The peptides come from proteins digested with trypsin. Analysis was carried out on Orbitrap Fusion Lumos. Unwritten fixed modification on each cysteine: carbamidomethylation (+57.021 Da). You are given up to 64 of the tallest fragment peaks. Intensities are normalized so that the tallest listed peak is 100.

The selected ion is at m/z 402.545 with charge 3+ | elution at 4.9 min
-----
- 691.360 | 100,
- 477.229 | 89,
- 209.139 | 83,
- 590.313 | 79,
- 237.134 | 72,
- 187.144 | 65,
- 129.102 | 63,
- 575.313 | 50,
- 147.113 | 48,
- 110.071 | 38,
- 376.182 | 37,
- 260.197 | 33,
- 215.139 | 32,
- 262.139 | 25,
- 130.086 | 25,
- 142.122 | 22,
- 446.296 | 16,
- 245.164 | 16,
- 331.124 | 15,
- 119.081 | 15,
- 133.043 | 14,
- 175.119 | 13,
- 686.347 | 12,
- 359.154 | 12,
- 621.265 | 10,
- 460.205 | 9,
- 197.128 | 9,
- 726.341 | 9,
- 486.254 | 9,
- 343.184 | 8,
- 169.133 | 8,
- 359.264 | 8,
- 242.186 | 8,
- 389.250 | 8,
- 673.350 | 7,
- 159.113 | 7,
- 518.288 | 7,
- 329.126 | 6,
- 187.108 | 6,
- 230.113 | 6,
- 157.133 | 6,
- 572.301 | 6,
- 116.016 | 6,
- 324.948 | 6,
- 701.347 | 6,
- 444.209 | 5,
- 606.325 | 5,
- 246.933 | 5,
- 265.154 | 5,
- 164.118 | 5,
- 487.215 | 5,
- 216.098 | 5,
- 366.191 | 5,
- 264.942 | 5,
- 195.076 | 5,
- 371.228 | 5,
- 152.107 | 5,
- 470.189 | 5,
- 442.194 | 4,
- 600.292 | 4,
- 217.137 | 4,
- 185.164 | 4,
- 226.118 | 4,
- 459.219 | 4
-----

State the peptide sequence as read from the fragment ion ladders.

The precursor sits at m/z 402.545 with charge 3+, so the neutral mass is 1204.613 Da.

Stepping through the y ions from the C-terminus, beginning from water plus a proton (19.018):
y1 147.113: +128.095 = K
y2 260.197: +113.084 = L/I
y3 359.264: +99.067 = V
y4 446.296: +87.032 = S
y5 606.325: +160.029 = C(+57.02)
The whole peptide (MH+) lies 599.30 above the last y ion, matching residues left unassigned

b ions, from the N-terminus, starting at a proton (1.007):
b2 242.186: +241.179 = a gap consistent with K + L/I
b3 371.228: +129.042 = E
b4 486.254: +115.026 = D
b5 600.292: +114.038 = N

Partial sequence: [241.179]EDNCSVLK. Leu and Ile weigh the same, so both are written L.

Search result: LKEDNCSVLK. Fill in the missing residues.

- LK: calculated 241.179, observed 241.179
Whole peptide: calculated 1204.612 Da, measured 1204.613.

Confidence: 0.99
Matched peaks: 147.113 (y1), 260.197 (y2), 359.264 (y3), 446.296 (y4), 606.325 (y5), 242.186 (b2), 371.228 (b3), 486.254 (b4), 600.292 (b5), 129.102 (y1-H2O), 130.086 (y1-NH3), 215.139 (y4-NH3++), 572.301 (a5), 133.043 (immonium C(cam))